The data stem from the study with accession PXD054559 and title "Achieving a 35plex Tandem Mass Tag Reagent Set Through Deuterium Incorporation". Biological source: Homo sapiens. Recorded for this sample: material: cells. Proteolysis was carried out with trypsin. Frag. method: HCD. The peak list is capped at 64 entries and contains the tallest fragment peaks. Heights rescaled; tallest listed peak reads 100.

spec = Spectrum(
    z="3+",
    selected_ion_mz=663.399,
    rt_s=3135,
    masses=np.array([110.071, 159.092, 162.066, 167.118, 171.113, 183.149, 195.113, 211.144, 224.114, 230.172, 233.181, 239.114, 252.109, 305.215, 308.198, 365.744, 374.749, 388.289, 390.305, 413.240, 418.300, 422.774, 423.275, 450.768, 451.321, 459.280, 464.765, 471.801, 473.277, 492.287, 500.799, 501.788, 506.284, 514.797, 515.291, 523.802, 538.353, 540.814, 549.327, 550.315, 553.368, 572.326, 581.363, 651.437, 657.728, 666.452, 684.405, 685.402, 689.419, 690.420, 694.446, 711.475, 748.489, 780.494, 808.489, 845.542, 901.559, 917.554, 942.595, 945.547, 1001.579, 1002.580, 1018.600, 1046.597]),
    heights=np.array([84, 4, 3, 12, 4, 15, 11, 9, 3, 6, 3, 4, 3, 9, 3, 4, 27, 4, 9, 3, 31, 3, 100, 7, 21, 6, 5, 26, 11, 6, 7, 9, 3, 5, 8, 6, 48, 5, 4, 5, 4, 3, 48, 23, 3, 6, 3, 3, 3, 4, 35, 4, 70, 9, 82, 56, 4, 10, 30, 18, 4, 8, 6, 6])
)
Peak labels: 451.321 -> y(1) +K[TMTpro], 538.353 -> y(2) +S, 651.437 -> y(3) +L, 748.489 -> y(4) +P, 374.749 -> y(4)^2, 845.542 -> y(5) +P, 423.275 -> y(5)^2, 942.595 -> y(6) +P, 471.801 -> y(6)^2, 418.300 -> b(1) +[TMTpro]-L, 581.363 -> b(2) +Y, 694.446 -> b(3) +I, 808.489 -> b(4) +N, 945.547 -> b(5) +H, 473.277 -> b(5)^2, 1046.597 -> b(6) +T, 523.802 -> b(6)^2, 572.326 -> b(7)^2 +P, 365.744 -> y(4)-H2O^2, 464.765 -> b(5)-NH3^2, 514.797 -> b(6)-H2O^2, 515.291 -> b(6)-NH3^2, 390.305 -> a(1), 553.368 -> a(2), 666.452 -> a(3), 780.494 -> a(4), 917.554 -> a(5), 1018.600 -> a(6), 657.728 -> p-NH3^3, 167.118 -> internal-PP-CO, 183.149 -> internal-PL-CO, 195.113 -> internal-PP, 211.144 -> internal-PL, 224.114 -> internal-NH-CO, 239.114 -> internal-HT, 252.109 -> internal-NH, 308.198 -> internal-PPL, 110.071 -> Imm-H, 305.215 -> tag ion
Call: [TMTpro]-LYINHTPPPLSK[TMTpro]
Match probability: 99%
Close rivals: nothing close
Modifications: a TMTpro tag on the N-terminus and a TMTpro tag on K12 | Elemental formula: C81[13C]14H152N18[15N]4O23 | Calculated monoisotopic mass: 1987.1752 Da | From protein: THO complex subunit 2 (THOC2, Q8NI27) | Taxon: Homo sapiens | Residues the ladder does not order: none